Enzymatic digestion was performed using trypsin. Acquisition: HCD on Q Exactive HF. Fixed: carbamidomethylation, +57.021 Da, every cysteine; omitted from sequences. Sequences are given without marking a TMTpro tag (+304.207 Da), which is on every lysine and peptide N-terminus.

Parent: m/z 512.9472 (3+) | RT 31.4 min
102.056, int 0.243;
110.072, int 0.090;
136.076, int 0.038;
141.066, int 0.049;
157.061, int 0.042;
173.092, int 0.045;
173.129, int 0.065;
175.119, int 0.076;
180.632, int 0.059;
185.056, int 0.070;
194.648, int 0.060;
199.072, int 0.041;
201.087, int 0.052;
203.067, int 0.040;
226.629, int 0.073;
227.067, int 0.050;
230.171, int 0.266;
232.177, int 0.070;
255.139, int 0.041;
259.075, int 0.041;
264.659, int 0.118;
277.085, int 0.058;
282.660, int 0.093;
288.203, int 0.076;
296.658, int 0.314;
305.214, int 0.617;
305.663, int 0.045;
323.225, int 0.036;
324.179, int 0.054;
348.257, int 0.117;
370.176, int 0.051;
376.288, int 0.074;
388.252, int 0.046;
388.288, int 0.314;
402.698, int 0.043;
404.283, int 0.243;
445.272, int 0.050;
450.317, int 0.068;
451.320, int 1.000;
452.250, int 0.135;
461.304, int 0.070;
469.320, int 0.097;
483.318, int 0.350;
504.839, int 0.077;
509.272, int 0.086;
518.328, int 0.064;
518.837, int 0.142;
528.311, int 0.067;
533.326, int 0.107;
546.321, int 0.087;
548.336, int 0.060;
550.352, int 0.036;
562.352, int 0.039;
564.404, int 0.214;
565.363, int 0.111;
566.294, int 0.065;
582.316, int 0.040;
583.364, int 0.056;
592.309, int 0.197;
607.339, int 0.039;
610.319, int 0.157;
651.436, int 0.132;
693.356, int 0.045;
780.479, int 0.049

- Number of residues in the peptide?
  Its length is 8 residues.

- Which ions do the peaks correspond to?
  102.056 is immonium E | 305.214 is whole tag | 445.272 is b2-CH4SO | 451.320 is y1 | 452.250 is b1 | 509.272 is b2 | 546.321 is b3-CH4SO | 564.404 is y2 | 592.309 is b3-H2O | 610.319 is b3 | 651.436 is y3 | 693.356 is b4-CH4SO | 780.479 is y4

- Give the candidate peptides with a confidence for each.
  M[Oxidation]GTM[Oxidation]ESLK
Confidence in the match: 99%

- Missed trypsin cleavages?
  Missed sites: 0.

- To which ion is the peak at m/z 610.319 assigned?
  What appears at m/z 610.319 is b3, namely the first 3 residues (MGT), charge 1+.

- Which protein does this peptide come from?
  ADP,ATP carrier protein 1, chloroplastic (AATP1, Q39002), residues 353 to 360; number of other genes with the same peptide: 5.